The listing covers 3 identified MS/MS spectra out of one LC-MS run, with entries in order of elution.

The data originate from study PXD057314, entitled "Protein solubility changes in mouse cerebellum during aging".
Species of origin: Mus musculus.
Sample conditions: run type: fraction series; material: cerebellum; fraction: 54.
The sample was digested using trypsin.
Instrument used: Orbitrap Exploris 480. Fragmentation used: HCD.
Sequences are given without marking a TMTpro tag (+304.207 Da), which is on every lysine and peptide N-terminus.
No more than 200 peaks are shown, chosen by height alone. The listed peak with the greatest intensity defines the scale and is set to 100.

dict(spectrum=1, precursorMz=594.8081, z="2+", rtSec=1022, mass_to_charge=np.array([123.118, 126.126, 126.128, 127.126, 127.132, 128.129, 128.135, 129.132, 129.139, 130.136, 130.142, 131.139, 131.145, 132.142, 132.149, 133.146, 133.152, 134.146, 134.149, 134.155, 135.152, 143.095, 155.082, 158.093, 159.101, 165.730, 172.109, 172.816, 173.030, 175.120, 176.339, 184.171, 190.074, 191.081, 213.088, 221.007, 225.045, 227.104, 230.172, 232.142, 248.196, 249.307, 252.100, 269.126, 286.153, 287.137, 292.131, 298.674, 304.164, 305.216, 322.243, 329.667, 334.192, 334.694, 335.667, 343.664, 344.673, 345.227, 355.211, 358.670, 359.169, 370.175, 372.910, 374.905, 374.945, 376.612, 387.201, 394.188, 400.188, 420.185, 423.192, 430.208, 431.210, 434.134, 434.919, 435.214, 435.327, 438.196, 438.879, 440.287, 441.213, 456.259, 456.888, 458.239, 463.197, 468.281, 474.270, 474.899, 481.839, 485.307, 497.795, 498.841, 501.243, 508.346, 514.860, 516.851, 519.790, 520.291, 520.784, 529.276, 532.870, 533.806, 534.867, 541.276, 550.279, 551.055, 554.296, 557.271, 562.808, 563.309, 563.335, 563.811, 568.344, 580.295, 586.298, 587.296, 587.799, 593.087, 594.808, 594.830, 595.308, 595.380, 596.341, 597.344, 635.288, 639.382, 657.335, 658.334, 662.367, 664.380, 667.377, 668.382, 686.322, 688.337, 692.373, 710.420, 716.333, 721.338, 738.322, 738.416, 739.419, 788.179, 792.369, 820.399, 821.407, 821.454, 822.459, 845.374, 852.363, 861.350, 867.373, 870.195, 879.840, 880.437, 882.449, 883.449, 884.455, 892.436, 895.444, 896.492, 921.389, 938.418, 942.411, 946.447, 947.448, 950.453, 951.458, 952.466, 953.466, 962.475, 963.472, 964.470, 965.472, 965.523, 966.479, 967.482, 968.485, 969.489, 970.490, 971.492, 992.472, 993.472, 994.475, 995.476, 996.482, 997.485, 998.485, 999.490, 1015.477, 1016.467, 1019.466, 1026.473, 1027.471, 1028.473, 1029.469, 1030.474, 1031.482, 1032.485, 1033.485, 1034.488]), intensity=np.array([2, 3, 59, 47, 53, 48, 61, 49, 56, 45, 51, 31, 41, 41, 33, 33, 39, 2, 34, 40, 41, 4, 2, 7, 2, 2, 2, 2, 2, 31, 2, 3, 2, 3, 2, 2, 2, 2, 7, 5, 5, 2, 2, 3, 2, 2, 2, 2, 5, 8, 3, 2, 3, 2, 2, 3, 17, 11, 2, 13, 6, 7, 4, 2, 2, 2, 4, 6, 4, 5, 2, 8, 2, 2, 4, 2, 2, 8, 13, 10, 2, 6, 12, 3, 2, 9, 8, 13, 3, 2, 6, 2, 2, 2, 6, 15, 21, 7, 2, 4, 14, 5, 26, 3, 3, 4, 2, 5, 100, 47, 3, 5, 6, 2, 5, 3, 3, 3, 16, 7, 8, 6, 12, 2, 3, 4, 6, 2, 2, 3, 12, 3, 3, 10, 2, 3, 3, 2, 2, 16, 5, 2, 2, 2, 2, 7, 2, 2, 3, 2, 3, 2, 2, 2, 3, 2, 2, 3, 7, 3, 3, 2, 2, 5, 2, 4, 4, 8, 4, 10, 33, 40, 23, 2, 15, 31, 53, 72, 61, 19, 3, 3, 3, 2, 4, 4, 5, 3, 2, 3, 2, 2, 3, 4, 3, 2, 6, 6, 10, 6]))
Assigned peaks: [(175.120, "y1"), (304.164, "y2"), (721.338, "y6"), (468.281, "b1"), (667.377, "b3"), (738.416, "b4"), (158.093, "y1-NH3"), (286.153, "y2-H2O"), (287.137, "y2-NH3"), (387.201, "y3-CH4SO"), (458.239, "y4-CH4SO"), (529.276, "y5-CH4SO"), (657.335, "y6-CH4SO"), (821.454, "b5-CH4SO"), (996.482, "b6-H2O"), (440.287, "a1"), (568.344, "a2"), (639.382, "a3"), (710.420, "a4"), (562.808, "precursor-CH4SO++"), (586.298, "precursor-NH3++"), (594.808, "precursor++"), (305.216, "whole tag"), (126.126, "reporter"), (126.128, "reporter"), (127.126, "reporter"), (127.132, "reporter"), (128.129, "reporter"), (128.135, "reporter"), (129.132, "reporter"), (129.139, "reporter"), (130.136, "reporter"), (130.142, "reporter"), (131.139, "reporter"), (131.145, "reporter"), (132.142, "reporter"), (132.149, "reporter"), (133.146, "reporter"), (133.152, "reporter"), (134.146, "reporter"), (134.149, "reporter"), (134.155, "reporter"), (135.152, "reporter"), (563.309, "precursor-CH4SO++ isotope"), (563.811, "precursor-CH4SO++ 2nd isotope"), (595.308, "precursor++ isotope"), (658.334, "y6-CH4SO isotope"), (668.382, "b3 isotope"), (739.419, "b4 isotope"), (822.459, "b5-CH4SO isotope"), (997.485, "b6-H2O isotope")]
Peptide: YQAAM(+15.99)ER
Confidence: 0.90
Calculated mass: 1187.5929 Da | Bond coverage: 5 of 6 | Taxon: Mus musculus

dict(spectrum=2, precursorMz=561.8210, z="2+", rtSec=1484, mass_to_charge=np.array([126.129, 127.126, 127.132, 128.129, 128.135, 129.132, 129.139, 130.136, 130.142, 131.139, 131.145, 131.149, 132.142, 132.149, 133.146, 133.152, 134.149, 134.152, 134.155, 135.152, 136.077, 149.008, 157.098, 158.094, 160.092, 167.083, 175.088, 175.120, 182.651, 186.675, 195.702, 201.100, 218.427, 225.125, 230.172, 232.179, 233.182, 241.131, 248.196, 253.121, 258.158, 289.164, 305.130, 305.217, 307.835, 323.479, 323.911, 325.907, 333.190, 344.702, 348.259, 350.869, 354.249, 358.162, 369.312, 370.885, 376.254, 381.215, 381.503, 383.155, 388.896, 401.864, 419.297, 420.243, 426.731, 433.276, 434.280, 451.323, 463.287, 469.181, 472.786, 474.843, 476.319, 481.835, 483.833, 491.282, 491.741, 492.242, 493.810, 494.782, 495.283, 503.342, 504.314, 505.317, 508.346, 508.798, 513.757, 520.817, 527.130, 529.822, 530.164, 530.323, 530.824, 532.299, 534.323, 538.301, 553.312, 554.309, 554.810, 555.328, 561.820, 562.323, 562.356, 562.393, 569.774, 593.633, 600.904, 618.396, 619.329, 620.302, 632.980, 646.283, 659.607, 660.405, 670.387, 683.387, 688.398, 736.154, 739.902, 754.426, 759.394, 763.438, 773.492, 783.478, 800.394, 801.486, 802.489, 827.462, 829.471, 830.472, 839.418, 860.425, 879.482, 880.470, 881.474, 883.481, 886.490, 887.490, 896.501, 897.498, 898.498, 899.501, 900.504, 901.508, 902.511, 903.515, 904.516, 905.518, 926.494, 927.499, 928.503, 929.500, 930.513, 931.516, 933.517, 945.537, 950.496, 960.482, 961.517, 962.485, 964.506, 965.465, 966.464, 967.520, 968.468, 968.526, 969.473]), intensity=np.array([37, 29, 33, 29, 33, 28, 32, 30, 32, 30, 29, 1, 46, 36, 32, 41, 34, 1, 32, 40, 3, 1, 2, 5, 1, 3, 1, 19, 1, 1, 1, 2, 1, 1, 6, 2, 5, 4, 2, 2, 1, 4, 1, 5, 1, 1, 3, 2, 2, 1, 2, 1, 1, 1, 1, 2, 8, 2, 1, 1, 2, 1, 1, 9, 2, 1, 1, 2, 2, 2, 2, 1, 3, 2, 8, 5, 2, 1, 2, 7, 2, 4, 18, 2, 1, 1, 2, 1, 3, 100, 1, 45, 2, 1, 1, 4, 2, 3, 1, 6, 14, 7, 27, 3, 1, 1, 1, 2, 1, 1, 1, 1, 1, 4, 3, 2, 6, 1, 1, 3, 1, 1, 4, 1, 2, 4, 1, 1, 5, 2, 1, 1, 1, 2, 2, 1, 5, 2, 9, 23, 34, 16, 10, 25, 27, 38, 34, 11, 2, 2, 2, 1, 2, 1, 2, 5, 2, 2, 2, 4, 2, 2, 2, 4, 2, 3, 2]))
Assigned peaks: [(175.120, "y1"), (619.329, "y5"), (376.254, "b1"), (504.314, "b2"), (688.398, "b4"), (801.486, "b5"), (158.094, "y1-NH3"), (258.158, "y2-CH4SO"), (305.130, "y2-NH3"), (555.328, "y5-CH4SO"), (683.387, "y6-CH4SO"), (670.387, "b4-H2O"), (783.478, "b5-H2O"), (930.513, "b6-H2O"), (348.259, "a1"), (476.319, "a2"), (660.405, "a4"), (773.492, "a5"), (529.822, "precursor-CH4SO++"), (553.312, "precursor-NH3++"), (561.820, "precursor++"), (305.217, "whole tag"), (126.129, "reporter"), (127.126, "reporter"), (127.132, "reporter"), (128.129, "reporter"), (128.135, "reporter"), (129.132, "reporter"), (129.139, "reporter"), (130.136, "reporter"), (130.142, "reporter"), (131.139, "reporter"), (131.145, "reporter"), (131.149, "reporter"), (132.142, "reporter"), (132.149, "reporter"), (133.146, "reporter"), (133.152, "reporter"), (134.149, "reporter"), (134.152, "reporter"), (134.155, "reporter"), (135.152, "reporter"), (505.317, "b2 isotope"), (530.323, "precursor-CH4SO++ isotope"), (530.824, "precursor-CH4SO++ 2nd isotope"), (562.323, "precursor++ isotope"), (802.489, "b5 isotope"), (931.516, "b6-H2O isotope")]
Peptide: AQPSLM(+15.99)R
Confidence: 0.90
Calculated mass: 1121.6188 Da | Bond coverage: 5 of 6 | Taxon: Mus musculus

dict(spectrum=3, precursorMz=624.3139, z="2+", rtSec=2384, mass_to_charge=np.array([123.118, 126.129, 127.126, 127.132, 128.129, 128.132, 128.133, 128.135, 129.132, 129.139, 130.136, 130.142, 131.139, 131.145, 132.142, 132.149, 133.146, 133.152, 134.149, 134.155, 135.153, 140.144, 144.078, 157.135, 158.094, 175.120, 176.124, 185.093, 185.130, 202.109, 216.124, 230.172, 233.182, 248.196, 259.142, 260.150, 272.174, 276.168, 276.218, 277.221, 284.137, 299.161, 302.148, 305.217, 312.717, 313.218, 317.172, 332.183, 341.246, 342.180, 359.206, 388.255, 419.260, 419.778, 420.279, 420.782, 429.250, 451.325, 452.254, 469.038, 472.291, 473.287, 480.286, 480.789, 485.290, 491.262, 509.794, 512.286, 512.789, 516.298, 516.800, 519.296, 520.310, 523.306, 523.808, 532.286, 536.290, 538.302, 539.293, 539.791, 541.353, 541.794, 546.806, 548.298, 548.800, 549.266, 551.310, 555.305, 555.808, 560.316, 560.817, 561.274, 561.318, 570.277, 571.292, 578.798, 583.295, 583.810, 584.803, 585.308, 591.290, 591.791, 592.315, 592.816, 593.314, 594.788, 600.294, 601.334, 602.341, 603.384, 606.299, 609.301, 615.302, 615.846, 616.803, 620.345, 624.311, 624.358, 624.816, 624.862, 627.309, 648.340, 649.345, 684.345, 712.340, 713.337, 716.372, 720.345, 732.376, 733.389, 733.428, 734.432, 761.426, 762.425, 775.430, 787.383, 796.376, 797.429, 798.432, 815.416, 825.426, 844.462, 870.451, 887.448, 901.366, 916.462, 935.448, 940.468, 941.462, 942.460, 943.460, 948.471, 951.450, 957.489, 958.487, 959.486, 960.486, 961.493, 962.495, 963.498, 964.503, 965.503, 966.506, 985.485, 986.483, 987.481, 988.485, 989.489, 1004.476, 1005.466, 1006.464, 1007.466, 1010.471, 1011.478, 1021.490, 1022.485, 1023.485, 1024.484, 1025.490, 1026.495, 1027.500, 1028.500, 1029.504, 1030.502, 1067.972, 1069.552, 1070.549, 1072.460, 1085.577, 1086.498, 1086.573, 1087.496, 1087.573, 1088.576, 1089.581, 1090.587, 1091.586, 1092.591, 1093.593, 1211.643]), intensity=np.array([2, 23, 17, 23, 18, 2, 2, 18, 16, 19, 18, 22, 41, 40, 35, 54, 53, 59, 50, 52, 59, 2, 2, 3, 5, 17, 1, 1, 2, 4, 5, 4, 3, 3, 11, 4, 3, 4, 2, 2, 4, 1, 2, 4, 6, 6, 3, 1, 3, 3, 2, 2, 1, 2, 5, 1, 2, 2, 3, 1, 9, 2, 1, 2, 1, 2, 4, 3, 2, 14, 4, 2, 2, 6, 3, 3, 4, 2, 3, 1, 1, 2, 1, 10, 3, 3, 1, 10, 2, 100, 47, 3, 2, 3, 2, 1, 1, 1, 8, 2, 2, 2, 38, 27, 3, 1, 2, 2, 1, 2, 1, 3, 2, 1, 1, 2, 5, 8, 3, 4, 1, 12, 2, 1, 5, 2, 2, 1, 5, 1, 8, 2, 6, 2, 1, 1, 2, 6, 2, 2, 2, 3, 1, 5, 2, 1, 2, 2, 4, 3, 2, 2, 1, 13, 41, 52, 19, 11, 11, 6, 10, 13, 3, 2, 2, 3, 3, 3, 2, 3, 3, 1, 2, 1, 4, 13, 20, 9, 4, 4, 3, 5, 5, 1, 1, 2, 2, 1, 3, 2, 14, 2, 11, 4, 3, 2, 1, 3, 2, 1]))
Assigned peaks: [(175.120, "y1"), (276.168, "y2"), (536.290, "y4"), (796.376, "y6"), (452.254, "b1"), (583.295, "b2"), (712.340, "b3"), (825.426, "b4"), (158.094, "y1-NH3"), (259.142, "y2-NH3"), (359.206, "y3-CH4SO"), (472.291, "y4-CH4SO"), (601.334, "y5-CH4SO"), (732.376, "y6-CH4SO"), (519.296, "b2-CH4SO"), (648.340, "b3-CH4SO"), (761.426, "b4-CH4SO"), (555.305, "a2"), (684.345, "a3"), (797.429, "a4"), (592.315, "precursor-CH4SO++"), (624.311, "precursor++"), (305.217, "whole tag"), (126.129, "reporter"), (127.126, "reporter"), (127.132, "reporter"), (128.129, "reporter"), (128.132, "reporter"), (128.133, "reporter"), (128.135, "reporter"), (129.132, "reporter"), (129.139, "reporter"), (130.136, "reporter"), (130.142, "reporter"), (131.139, "reporter"), (131.145, "reporter"), (132.142, "reporter"), (132.149, "reporter"), (133.146, "reporter"), (133.152, "reporter"), (134.149, "reporter"), (134.155, "reporter"), (135.153, "reporter"), (176.124, "y1 isotope"), (592.816, "precursor-CH4SO++ isotope"), (593.314, "precursor-CH4SO++ 2nd isotope"), (624.816, "precursor++ isotope"), (649.345, "b3-CH4SO isotope"), (713.337, "b3 isotope"), (762.425, "b4-CH4SO isotope"), (798.432, "a4 isotope")]
Peptide: M(+15.99)MEIM(+15.99)TR
Confidence: 0.90
Calculated mass: 1246.6044 Da | Bond coverage: 6 of 6